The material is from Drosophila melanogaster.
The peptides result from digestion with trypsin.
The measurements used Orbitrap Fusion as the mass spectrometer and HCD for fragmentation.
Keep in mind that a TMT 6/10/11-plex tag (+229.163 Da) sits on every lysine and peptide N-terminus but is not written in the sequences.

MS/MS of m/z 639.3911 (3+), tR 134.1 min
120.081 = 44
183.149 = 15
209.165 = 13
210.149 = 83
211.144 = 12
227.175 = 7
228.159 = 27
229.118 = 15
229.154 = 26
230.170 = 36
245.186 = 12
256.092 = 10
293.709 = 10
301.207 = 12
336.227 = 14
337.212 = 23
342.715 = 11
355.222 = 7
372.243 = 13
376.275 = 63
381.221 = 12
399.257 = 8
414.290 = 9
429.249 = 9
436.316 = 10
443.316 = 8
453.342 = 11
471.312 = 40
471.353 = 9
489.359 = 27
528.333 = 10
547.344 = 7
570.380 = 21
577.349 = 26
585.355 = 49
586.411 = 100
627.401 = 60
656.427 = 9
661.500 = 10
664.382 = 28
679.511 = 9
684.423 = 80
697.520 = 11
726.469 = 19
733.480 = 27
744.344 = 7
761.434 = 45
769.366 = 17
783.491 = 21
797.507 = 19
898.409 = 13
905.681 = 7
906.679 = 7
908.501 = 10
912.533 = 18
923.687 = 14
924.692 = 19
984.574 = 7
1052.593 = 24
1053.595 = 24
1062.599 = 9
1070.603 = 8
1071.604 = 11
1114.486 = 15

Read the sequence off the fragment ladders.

The neutral mass of the precursor (m/z 639.3911, 3+) is 1915.151 Da.

y ladder, read from the C-terminal end, beginning with water plus a proton (19.018):
y1 376.275: +357.257 = K(+229.16)
y2 489.359: +113.084 = L/I
y3 586.411: +97.052 = P
y4 733.480: +147.069 = F
End of the y ladder to MH+: 1182.68 = residues left unassigned

b ions read from the N-terminal end; the starting point is a proton (1.007):
b1 301.207: +300.200 = A with the terminal +229.16
b2 414.290: +113.083 = L/I
b3 528.333: +114.043 = N
b4 585.355: +57.022 = G
b5 684.423: +99.068 = V
b6 797.507: +113.084 = L/I
b7 912.533: +115.026 = D
b9 1070.603: +158.070 = possibly A + S, or G + T (order not shown)

Joining the ladders at b 1070.603 and y 733.480: 113.08 = L/I

What the steps support is ALNGVLD<158.070>LFPLK; they leave the rest open. I and L are not distinguished.

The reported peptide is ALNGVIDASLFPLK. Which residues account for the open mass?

- AS: calculated 158.069, observed 158.070
Its calculated mass is 1915.155 Da, and the precursor gives 1915.151.

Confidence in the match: firm, 99%
Fragment matches:
- 586.411: y3
- 684.423: b5
- 376.275: y1
- 585.355: b4
- 120.081: imm. F
- 230.170: whole tag
- 733.480: y4
- 489.359: y2
- 1053.595: b9-H2O 13C
- 1052.593: b9-H2O
- 797.507: b6
- 912.533: b7
- 245.186: y2++
- 301.207: b1
- 1071.604: b9 13C
- 528.333: b3
- 293.709: y3++
- 656.427: a5
- 414.290: b2
- 1070.603: b9